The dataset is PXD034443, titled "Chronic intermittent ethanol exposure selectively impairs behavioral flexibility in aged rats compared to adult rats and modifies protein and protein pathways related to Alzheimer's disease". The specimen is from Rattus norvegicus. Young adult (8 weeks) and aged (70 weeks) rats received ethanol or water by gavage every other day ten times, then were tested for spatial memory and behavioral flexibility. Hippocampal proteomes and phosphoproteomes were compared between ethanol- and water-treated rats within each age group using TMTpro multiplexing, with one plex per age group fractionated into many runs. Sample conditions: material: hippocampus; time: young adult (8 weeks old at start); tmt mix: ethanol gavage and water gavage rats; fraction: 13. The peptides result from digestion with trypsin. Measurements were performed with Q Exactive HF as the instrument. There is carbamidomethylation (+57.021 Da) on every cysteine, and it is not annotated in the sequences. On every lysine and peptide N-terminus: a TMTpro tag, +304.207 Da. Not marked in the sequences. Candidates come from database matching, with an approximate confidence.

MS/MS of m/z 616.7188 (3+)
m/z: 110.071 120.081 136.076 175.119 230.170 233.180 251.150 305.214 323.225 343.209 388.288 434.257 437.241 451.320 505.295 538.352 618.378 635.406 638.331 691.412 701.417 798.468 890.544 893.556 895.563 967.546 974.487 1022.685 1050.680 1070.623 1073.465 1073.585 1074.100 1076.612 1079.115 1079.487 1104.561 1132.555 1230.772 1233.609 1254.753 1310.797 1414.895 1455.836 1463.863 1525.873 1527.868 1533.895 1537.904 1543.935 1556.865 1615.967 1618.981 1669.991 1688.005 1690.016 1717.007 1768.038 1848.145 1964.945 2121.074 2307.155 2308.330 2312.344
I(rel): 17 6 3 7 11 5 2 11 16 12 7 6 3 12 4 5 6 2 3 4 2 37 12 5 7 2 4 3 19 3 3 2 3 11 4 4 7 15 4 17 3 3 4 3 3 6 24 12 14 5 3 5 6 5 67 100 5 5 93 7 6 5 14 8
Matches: {"EALKPYSK": "fairly high, 90%"}
Chemical formula: C67[13C]21H145N13[15N]6O22
Calculated mass: 1847.1338 Da
Mass error: +0.4 ppm
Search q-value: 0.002
Organism: Rattus norvegicus
Measured neutral mass: 1847.135 Da
Explained peaks:
- parent, 1848.145
- y4, 798.468
- b4, 1050.680
- y1, 451.320
- whole tag, 305.214
- b1, 434.257
- b3, 618.378
- y2, 538.352
- y5, 1230.772
- y7, 1414.895
- b2, 505.295
- imm Y, 136.076
- b6, 1310.797
- a4, 1022.685
- y3, 701.417